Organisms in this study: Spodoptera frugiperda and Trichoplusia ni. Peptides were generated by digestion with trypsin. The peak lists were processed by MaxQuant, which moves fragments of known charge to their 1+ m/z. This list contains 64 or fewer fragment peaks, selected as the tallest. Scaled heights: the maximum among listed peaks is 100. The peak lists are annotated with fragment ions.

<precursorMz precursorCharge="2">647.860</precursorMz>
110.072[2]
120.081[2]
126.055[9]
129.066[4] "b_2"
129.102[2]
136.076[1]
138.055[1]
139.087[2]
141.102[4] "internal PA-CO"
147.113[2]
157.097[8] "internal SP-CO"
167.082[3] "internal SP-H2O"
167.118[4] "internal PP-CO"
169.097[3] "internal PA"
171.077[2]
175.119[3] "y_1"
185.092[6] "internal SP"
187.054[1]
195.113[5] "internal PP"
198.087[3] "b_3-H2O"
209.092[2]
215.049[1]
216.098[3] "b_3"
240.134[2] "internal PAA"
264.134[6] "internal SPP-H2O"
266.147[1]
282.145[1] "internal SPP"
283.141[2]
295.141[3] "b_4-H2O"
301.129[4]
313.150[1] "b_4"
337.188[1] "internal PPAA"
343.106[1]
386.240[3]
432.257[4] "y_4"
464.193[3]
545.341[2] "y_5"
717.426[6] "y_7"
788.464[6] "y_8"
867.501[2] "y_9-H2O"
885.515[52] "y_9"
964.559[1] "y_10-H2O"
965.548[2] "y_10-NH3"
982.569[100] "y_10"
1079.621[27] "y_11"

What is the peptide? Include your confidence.
GASPPPAATIGLSR, almost certain

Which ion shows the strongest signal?
The peak at m/z 982.569 is y_10: the last 10 residues (PPAATIGLSR), charge 1+.

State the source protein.
Golgi SNAP receptor complex member 1 (LOC118274540, A0A2H1WCX5, Spodoptera frugiperda), residues 124 to 137.